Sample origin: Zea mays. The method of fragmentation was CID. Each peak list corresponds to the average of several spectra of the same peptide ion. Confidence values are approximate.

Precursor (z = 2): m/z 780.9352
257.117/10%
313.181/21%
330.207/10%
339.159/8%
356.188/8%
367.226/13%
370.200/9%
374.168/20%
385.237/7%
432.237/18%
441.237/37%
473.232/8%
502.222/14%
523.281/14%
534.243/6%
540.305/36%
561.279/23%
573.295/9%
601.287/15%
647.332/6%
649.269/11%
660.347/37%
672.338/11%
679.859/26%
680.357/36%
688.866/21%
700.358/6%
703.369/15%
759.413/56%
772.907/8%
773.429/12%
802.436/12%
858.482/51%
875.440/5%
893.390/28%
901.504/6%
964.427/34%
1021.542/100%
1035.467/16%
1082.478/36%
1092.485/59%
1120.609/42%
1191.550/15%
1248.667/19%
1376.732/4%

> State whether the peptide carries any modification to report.
No, nothing to report.

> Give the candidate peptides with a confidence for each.
ALQQVYVVVEGVEK - near certain

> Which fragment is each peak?
257.117 -> internal QQ, 313.181 -> b(3), 356.188 -> internal QQV, 370.200 -> internal LQQ, 432.237 -> y(4), 441.237 -> b(4), 523.281 -> b(5)-NH3, 540.305 -> b(5), 561.279 -> y(5), 660.347 -> y(6), 679.859 -> y(12)-H2O++, 680.357 -> y(12)-NH3++, 688.866 -> y(12)++, 703.369 -> b(6), 759.413 -> y(7), 802.436 -> b(7), 858.482 -> y(8), 901.504 -> b(8), 1021.542 -> y(9), 1120.609 -> y(10), 1248.667 -> y(11), 1376.732 -> y(12)

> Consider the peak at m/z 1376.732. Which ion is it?
m/z 1376.732 represents y(12), namely the last 12 residues (QQVYVVVEGVEK), charge 1+.